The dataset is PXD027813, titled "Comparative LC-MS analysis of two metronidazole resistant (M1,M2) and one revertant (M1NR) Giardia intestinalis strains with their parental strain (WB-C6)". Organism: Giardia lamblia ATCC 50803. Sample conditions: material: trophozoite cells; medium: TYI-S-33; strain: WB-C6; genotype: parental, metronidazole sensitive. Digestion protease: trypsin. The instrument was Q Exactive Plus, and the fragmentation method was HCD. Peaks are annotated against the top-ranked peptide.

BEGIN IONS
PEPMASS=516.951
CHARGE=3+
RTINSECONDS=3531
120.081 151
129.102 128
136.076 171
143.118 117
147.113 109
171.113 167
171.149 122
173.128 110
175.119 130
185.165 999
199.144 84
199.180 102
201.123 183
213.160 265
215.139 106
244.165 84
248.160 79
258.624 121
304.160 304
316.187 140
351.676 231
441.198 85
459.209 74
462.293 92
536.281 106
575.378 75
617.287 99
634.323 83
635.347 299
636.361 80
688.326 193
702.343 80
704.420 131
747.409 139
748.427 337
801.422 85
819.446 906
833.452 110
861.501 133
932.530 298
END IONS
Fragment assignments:
175.119 → y1+
304.160 → y2+
258.624 → y4++
617.287 → y5+
688.326 → y6+
801.422 → y7+
536.281 → b5+
635.347 → b6+
748.427 → b7+
Possible identities:
1. AIHDVVLIATPDER | 99%
Chemical formula: C68H113N19O22; Calculated mass: 1547.8308 Da; Matched intensity: 23%; Source protein: Alpha-11 giardin (GL50803_0017153, E2RTU4); Taxon: Giardia intestinalis; Order not fixed by the main ion series: A1-V5, P11-D12